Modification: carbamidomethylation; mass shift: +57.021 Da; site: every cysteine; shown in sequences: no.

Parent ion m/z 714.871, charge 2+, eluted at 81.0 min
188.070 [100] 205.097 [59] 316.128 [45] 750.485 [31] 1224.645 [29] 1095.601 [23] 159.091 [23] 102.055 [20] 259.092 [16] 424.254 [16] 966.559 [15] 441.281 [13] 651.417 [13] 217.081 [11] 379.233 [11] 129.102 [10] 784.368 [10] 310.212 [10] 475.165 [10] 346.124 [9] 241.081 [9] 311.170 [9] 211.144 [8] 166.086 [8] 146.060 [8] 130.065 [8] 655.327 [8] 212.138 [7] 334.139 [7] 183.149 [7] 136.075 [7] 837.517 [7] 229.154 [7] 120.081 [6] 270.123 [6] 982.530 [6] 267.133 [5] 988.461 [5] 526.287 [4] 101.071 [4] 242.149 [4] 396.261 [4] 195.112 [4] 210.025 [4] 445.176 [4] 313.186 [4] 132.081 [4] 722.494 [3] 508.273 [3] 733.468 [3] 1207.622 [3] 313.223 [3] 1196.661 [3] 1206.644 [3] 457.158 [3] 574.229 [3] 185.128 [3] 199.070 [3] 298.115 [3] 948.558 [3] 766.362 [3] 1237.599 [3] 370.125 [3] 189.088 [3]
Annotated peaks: y1 +W at 205.097, y2 +E at 334.139, y8 at 988.461, b3 +KAL at 313.223, b4 +Q at 441.281, b6 +PI at 651.417, b7 +V at 750.485, b8 +S at 837.517, b9 +E at 966.559, b10 +E at 1095.601, b11 +E at 1224.645, y2-H2O at 316.128, b4-NH3 at 424.254, b9-H2O at 948.558, b11-H2O at 1206.644, b11-NH3 at 1207.622, a7 at 722.494, int PI-CO at 183.149, int AL at 185.128, int SE-CO at 189.088, int SE-H2O at 199.070, int PI at 211.144, int SE at 217.081, int EE-H2O at 241.081, int LQ at 242.149, int EE at 259.092, int PIV at 310.212, int ALQ at 313.186, int SEE at 346.124, int SEEE at 475.165, int PIVSE at 526.287, int PIVSEE at 655.327, Imm-Q at 101.071, Imm-E at 102.055, Imm-W at 159.091
Top candidate: KALQPIVSEEEW
Certainty: 99%
Modified residues: none; Calculated mass: 1427.7296 Da; Backbone bonds with an ion: 8 of 11; Organism: Homo sapiens; Observed mass: 1427.727 Da; Order not shown by the fragments: K1-L3, P5-I6

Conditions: Organism: Homo sapiens. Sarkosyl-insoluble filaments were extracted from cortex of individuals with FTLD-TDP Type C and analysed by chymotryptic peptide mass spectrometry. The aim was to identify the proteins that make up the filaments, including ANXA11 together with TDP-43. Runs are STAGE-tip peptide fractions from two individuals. The sample: material: prefrontal cortex, sarkosyl-insoluble filament extract; clinical group: FTLD-TDP type C; extract: sarkosyl-insoluble, chymotrypsin digest; fraction: 1. The peptides come from proteins digested with chymotrypsin. Spectra were recorded on Q Exactive Plus using HCD fragmentation.